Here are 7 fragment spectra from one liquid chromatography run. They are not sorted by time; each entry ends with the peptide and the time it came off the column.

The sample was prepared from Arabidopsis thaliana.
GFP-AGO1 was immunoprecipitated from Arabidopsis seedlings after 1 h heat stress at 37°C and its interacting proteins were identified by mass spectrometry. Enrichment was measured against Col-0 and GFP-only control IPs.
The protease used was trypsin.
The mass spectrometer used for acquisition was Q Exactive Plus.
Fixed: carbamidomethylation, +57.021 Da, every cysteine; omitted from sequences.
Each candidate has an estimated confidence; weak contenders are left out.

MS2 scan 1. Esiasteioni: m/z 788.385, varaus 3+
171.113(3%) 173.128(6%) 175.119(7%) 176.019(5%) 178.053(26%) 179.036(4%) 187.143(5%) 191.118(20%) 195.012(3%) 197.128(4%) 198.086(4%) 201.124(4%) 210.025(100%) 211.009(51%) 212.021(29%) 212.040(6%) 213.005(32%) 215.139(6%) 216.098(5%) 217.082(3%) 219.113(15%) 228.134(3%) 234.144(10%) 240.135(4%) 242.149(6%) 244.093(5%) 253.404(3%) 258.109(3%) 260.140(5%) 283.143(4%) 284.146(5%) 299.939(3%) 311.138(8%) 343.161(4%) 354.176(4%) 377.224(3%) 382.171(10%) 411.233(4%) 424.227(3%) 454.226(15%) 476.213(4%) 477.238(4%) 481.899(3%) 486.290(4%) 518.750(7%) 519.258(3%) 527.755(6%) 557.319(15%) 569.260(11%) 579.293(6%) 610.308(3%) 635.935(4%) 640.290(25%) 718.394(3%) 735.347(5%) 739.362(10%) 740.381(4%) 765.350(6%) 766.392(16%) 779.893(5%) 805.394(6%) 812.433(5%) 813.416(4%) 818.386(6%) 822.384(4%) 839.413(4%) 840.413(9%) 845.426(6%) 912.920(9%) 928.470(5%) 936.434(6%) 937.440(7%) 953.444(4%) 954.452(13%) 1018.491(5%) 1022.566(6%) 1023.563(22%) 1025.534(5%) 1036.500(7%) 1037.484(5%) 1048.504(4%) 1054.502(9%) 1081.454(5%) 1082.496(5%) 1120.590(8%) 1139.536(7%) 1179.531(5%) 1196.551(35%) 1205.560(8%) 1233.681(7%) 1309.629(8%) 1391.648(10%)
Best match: AFMKTPYNTLGGGANTVADGYSK (almost certain)
Peaks accounted for:
191.118,a2
219.113,b2
228.134,LGG internal
234.144,y2
244.093,ADG internal
343.161,VADG internal
454.226,y4
476.213,TPYN internal
477.238,b8 2+
518.750,b9-H2O 2+
527.755,b9 2+
569.260,y5
579.293,b5
640.290,y6
739.362,y7
822.384,b7-NH3
839.413,b7
840.413,y8
936.434,b8-NH3
937.440,y9-NH3
953.444,b8
954.452,y9
1036.500,b9-H2O
1037.484,b9-NH3
1054.502,b9
1082.496,y11
1139.536,y12
1179.531,y13-NH3
1196.551,y13
1309.629,y14
Elution time: 105.6 minutes

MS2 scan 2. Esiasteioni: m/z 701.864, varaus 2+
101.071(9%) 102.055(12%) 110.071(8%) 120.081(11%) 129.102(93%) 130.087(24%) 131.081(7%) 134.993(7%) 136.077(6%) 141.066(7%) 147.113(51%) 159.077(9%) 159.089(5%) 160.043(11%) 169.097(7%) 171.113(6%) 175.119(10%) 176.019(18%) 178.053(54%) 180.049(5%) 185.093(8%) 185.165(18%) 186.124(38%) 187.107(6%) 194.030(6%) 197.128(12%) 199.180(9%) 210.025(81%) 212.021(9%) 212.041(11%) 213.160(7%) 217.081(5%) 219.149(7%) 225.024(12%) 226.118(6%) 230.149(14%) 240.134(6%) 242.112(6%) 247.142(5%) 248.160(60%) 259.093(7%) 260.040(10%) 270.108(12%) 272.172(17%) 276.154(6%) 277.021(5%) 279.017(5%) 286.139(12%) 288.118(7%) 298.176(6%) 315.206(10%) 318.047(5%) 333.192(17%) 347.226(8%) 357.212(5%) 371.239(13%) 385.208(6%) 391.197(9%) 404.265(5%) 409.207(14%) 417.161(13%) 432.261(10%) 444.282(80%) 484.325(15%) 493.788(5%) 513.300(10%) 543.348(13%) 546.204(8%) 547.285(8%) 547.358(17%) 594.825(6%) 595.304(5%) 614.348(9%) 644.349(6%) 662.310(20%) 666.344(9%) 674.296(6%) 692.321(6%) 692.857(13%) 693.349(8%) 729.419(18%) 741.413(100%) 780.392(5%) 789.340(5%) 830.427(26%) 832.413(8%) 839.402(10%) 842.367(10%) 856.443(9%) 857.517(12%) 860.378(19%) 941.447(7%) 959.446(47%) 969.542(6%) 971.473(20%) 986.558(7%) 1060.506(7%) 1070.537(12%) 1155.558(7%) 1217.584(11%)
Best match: ASEEEKWVPVTK (almost certain)
Peaks accounted for:
102.055,immonium E
129.102,y1-H2O
130.087,y1-NH3
131.081,a2
141.066,b2-H2O
147.113,y1
159.077,b2
159.089,immonium W
230.149,y2-H2O
248.160,y2
270.108,b3-H2O
288.118,b3
298.176,PVT internal
347.226,y3
417.161,b4
444.282,y4
493.788,y8 2+
543.348,y5
546.204,b5
666.344,y11 2+
674.296,b6
692.857,precursor-H2O 2+
693.349,precursor-NH3 2+
729.419,y6
842.367,b7-H2O
857.517,y7
860.378,b7
941.447,b8-H2O
959.446,b8
969.542,y8-NH3
986.558,y8
1155.558,b10
Elution time: 73.6 minutes

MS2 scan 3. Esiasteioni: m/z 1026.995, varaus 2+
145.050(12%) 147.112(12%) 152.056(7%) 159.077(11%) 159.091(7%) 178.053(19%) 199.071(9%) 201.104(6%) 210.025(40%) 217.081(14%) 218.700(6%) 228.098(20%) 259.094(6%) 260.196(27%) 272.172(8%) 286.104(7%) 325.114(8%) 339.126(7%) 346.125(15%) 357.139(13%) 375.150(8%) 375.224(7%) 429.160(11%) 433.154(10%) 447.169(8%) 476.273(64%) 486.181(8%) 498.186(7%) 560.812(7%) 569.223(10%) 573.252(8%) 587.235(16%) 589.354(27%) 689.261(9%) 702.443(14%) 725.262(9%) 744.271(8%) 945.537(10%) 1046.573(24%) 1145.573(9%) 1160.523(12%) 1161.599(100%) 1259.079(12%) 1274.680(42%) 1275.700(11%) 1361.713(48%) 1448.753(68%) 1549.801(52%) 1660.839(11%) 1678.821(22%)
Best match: ASSEETSSIDTNELITDLK (almost certain)
Peaks accounted for:
147.112,y1
159.077,b2
199.071,SE-H2O internal
217.081,SE internal
228.098,b3-H2O
259.094,EE internal
260.196,y2
346.125,SEE internal
357.139,b4-H2O
375.150,b4
375.224,y3
433.154,SSEE internal
447.169,SEET internal
476.273,y4
486.181,b5-H2O
587.235,b6-H2O
589.354,y5
702.443,y6
945.537,y8
1046.573,y9
1161.599,y10
1274.680,y11
1361.713,y12
1448.753,y13
1549.801,y14
1660.839,y15-H2O
1678.821,y15
Elution time: 116.6 minutes

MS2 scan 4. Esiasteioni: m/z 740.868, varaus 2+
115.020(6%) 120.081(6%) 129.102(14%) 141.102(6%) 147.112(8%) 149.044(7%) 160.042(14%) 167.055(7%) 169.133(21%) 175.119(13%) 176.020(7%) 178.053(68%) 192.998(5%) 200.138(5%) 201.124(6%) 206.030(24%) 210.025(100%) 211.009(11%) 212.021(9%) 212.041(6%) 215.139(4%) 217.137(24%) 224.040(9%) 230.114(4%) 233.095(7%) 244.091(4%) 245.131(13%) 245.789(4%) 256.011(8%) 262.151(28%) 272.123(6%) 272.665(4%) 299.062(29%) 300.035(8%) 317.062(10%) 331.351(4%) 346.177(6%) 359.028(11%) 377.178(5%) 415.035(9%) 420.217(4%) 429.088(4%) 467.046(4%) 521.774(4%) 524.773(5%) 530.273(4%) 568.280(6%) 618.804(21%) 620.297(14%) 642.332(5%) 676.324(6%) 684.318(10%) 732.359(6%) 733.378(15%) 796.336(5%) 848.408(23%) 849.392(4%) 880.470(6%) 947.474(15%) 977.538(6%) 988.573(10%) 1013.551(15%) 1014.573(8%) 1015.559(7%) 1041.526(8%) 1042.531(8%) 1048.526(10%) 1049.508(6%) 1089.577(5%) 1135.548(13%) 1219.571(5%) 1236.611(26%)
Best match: IMTSTVDIKDDSR (almost certain)
Peaks accounted for:
175.119,y1
217.137,a2
245.131,b2
262.151,y2
346.177,b3
377.178,y3
524.773,y9 2+
568.280,y10 2+
618.804,y11 2+
620.297,y5
684.318,y12 2+
732.359,precursor-NH3 2+
733.378,y6
848.408,y7
947.474,y8
1048.526,y9
1135.548,y10
1219.571,b11
1236.611,y11
Elution time: 66.1 minutes

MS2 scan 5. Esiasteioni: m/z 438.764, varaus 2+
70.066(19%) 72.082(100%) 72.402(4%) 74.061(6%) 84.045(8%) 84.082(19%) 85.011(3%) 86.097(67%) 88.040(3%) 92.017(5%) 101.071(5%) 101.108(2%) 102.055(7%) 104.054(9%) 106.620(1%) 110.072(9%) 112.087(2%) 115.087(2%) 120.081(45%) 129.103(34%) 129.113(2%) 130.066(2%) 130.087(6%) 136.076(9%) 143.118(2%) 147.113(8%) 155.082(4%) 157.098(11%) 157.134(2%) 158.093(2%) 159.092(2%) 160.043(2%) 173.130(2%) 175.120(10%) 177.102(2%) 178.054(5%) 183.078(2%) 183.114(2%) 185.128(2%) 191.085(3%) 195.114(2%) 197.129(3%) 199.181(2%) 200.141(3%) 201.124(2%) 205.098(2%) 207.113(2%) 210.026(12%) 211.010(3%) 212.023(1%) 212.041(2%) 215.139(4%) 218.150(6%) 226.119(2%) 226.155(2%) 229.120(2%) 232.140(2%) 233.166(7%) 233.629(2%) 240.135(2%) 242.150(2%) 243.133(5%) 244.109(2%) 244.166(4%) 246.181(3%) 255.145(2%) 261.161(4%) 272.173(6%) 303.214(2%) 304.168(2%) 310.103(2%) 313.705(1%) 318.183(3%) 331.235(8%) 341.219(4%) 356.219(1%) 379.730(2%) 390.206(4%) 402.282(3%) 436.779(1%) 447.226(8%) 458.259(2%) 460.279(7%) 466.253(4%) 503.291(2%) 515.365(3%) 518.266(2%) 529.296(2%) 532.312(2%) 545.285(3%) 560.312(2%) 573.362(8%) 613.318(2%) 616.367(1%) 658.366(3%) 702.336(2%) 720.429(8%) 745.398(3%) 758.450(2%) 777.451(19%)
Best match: VGFLEIAK (almost certain)
Peaks accounted for:
72.082,immonium V
84.045,immonium E-H2O
84.082,immonium K-NH3
86.097,immonium L/I
101.108,immonium K
102.055,immonium E
120.081,immonium F
129.103,a2
130.087,y1-NH3
147.113,y1
157.098,b2
157.134,IA-CO internal
177.102,GF-CO internal
185.128,IA internal
200.141,y2-H2O
201.124,y2-NH3
205.098,GF internal
215.139,LE-CO internal
218.150,y2
233.166,FL-CO internal
243.133,LE internal
261.161,FL internal
304.168,b3
318.183,GFL internal
331.235,y3
356.219,LEI internal
390.206,FLE internal
447.226,GFLE internal
460.279,y4
503.291,FLEI internal
573.362,y5
720.429,y6
777.451,y7
Elution time: 95.4 minutes

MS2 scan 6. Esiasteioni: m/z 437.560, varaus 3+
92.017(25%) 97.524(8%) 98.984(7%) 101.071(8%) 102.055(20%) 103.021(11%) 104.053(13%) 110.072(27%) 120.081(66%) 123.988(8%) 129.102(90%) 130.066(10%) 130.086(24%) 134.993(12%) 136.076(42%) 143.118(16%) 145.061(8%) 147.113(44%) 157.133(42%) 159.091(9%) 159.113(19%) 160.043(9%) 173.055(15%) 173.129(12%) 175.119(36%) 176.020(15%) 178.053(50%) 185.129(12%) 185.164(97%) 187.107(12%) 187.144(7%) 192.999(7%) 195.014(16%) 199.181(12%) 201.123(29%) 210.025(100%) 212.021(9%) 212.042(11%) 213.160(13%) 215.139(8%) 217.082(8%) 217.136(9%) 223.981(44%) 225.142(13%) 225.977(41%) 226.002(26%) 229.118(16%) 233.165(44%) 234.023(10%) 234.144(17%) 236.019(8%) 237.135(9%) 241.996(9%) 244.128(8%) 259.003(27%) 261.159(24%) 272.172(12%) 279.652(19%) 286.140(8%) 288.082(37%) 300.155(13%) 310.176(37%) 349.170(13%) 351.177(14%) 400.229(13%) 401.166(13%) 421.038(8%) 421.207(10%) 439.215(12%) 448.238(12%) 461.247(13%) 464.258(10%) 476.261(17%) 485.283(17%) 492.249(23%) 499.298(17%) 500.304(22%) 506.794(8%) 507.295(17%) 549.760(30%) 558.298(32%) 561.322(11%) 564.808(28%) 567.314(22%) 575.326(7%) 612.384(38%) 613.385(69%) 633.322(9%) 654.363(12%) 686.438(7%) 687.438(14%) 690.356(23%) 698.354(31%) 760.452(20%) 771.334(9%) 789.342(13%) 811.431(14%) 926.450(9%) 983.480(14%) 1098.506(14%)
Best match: VIDGDLMKEYK (almost certain)
Peaks accounted for:
102.055,immonium E
104.053,immonium M
129.102,y1-H2O
130.086,y1-NH3
136.076,immonium Y
147.113,y1
185.164,a2
213.160,b2
286.140,IDG internal
288.082,DGD internal
310.176,y2
401.166,IDGD internal
421.207,y3-H2O
439.215,y3
492.249,y8 2+
549.760,y9 2+
567.314,y4
698.354,y5
811.431,y6
926.450,y7
983.480,y8
1098.506,y9
Elution time: 86.4 minutes

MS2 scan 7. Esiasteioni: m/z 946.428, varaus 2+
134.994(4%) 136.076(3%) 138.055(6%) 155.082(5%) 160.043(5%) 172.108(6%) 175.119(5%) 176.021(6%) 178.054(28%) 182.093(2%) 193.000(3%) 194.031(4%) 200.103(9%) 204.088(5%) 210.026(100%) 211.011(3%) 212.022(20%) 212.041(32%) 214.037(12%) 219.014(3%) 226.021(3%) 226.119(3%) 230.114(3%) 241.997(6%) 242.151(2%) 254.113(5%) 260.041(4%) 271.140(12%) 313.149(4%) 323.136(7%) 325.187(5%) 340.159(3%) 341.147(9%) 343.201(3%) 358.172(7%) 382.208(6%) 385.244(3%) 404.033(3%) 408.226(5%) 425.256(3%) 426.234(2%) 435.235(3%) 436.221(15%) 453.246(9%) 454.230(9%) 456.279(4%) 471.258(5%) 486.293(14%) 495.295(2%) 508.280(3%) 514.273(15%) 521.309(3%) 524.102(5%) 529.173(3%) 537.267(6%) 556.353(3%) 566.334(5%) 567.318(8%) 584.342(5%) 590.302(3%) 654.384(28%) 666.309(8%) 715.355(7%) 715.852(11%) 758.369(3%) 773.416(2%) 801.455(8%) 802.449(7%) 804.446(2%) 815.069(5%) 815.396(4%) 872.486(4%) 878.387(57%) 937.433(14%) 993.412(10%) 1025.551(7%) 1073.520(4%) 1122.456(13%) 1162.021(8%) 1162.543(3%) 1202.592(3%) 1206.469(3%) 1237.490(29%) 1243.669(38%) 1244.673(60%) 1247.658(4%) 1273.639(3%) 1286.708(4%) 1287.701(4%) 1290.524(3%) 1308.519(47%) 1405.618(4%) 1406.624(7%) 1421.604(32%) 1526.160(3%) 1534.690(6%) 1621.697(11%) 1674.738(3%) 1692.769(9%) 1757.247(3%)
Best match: QAASLLADEDPDETSSSR (almost certain)
Peaks accounted for:
172.108,a2
175.119,y1
182.093,b2-H2O
200.103,b2
230.114,AAS internal
254.113,b3-NH3
271.140,b3
340.159,b4-H2O
341.147,b4-NH3
358.172,b4
385.244,ASLL internal
436.221,y4
453.246,b5-H2O
454.230,b5-NH3
471.258,b5
537.267,y5
566.334,b6-H2O
567.318,b6-NH3
584.342,b6
666.309,y6
878.387,y8
937.433,precursor-H2O 2+
993.412,y9
1122.456,y10
1237.490,y11
1290.524,y12-H2O
1308.519,y12
1421.604,y13
1534.690,y14
1674.738,y16-H2O
1692.769,y16
Elution time: 77.7 minutes